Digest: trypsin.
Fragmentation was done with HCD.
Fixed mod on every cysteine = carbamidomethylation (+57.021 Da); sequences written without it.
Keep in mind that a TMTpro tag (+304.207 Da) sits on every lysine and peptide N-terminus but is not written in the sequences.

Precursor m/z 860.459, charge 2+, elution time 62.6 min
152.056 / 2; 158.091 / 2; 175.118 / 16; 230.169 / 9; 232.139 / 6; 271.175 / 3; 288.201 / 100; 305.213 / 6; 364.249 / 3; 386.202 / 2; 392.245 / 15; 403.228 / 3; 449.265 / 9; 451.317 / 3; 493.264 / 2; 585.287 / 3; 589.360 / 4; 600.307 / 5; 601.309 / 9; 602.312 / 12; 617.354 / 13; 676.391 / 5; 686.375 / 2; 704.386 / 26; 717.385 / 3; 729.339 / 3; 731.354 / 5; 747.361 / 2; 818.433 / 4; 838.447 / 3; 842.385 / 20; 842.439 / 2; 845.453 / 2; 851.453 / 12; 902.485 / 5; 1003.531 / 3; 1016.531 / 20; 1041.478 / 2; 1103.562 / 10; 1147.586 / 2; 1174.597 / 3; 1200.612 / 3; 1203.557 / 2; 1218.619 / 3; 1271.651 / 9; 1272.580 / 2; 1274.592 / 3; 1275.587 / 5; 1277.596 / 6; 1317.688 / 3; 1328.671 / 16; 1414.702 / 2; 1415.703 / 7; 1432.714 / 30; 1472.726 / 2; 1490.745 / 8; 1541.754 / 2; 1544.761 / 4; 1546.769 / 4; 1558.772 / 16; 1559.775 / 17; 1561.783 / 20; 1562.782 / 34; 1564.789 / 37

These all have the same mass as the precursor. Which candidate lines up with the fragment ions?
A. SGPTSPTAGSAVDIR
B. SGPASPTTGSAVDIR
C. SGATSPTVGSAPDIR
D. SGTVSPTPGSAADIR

B fits best. For the b and y ions, the match counts are 14 for A, 20 for B, 10 for C and 9 for D.

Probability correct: 0.99
Interpreted peaks: 158.091 = y1-NH3 | 175.118 = y1 | 271.175 = y2-NH3 | 288.201 = y2 | 305.213 = whole tag | 364.249 = a1 | 386.202 = y3-NH3 | 392.245 = b1 | 403.228 = y3 | 449.265 = b2 | 589.360 = a4 | 617.354 = b4 | 676.391 = a5 | 686.375 = b5-H2O | 704.386 = b5 | 717.385 = y7 | 818.433 = y8 | 851.453 = parent-H2O++ | 902.485 = b7 | 1003.531 = b8 | 1016.531 = y10 | 1103.562 = y11 | 1147.586 = b10 | 1174.597 = y12 | 1200.612 = b11-H2O | 1218.619 = b11 | 1271.651 = y13 | 1317.688 = b12 | 1328.671 = y14 | 1414.702 = b13-H2O | 1432.714 = b13